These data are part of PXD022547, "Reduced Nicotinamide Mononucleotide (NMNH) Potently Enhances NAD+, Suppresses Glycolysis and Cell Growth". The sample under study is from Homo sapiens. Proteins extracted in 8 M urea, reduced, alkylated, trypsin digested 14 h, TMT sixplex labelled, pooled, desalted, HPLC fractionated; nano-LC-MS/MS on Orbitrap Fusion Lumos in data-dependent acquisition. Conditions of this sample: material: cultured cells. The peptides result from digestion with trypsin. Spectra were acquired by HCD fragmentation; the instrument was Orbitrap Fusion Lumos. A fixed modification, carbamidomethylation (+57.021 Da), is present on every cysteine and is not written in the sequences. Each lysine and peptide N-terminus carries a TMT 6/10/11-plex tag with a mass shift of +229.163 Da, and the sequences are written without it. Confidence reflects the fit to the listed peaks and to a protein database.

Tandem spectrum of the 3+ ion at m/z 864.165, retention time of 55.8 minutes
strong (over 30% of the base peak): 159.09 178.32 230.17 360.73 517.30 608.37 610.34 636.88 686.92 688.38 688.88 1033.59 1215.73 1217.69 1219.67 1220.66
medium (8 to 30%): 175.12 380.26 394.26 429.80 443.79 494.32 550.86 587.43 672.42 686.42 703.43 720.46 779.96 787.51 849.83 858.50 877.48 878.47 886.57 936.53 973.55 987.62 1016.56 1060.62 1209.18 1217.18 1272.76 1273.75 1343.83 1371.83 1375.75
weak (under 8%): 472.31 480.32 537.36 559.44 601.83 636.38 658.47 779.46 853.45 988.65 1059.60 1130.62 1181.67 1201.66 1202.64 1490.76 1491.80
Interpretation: KAEVTLDGVWPTDKTSR
Probability: 99%
Molecular formula: C107[13C]12H195N26[15N]3O34; Monoisotopic mass: 2589.4735 Da; Matched intensity: 78%; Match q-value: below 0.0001; Taxon: Homo sapiens; Neutral mass: 2589.473 Da; Stretches of unproven order: T12-D13, K14-S16
Assigned peaks:
mz,ion
159.09,immonium W
175.12,y1
230.17,intact tag
360.73,y4(2+)
394.26,b3(2+)
443.79,b4(2+)
494.32,b5(2+)
517.30,y7(2+)
550.86,b6(2+)
559.44,a1
587.43,b1
601.83,y8-NH3(2+)
608.37,b7(2+)
610.34,y8(2+)
636.88,b8(2+)
658.47,b2
686.42,b9(2+)
686.92,b9(2+)+i
688.38,y10(2+)
688.88,y10(2+)+i
703.43,y4-NH3
720.46,y4
779.46,b10(2+)
779.96,b10(2+)+i
787.51,b3
858.50,prec-NH3(3+)
886.57,b4
936.53,y6
987.62,b5
1016.56,y7-NH3
1033.59,y7
1201.66,y8-H2O
1202.64,y8-NH3
1215.73,b7
1219.67,y8
1272.76,b8
1343.83,a9
1371.83,b9
1375.75,y10